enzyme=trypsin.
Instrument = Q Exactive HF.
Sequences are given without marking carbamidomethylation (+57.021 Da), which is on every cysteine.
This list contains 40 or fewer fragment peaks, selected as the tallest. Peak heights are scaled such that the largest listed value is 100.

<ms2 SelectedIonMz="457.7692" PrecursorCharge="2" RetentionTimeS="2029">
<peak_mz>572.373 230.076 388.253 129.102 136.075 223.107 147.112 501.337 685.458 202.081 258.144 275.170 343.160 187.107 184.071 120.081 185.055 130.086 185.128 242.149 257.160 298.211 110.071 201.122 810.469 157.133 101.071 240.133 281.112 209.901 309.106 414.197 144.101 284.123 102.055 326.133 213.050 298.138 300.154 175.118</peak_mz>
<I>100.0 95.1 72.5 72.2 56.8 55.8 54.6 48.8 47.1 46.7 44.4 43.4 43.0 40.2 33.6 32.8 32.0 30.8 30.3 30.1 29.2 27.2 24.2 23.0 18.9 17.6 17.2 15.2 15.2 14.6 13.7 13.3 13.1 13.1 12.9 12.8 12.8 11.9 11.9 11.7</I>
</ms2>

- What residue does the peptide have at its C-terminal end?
  Lysine, written K.

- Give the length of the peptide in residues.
  8 amino acid residues.

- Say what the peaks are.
  147.112 y(1) +K
275.170 y(2) +Q
388.253 y(3) +L
501.337 y(4) +I
572.373 y(5) +A
685.458 y(6) +L
230.076 b(2) +ND
343.160 b(3) +L
414.197 b(4) +A
129.102 y(1)-H2O
130.086 y(1)-NH3
257.160 y(2)-H2O
258.144 y(2)-NH3
213.050 b(2)-NH3
326.133 b(3)-NH3
202.081 a(2)
157.133 LA-CO internal
185.128 LA internal
242.149 LQ internal
298.211 LAI internal
300.154 DLA internal
101.071 immonium Q

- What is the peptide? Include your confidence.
  NDLAILQK
Estimated probability: 0.99
Not ruled out: n/a

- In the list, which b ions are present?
  b2, b3 and b4.

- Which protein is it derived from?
  Major antigen-like (LOC116302483, A0A6P8IMP2, Actinia tenebrosa), residues 2028 to 2035; the same sequence is also encoded elsewhere (other genes: 1).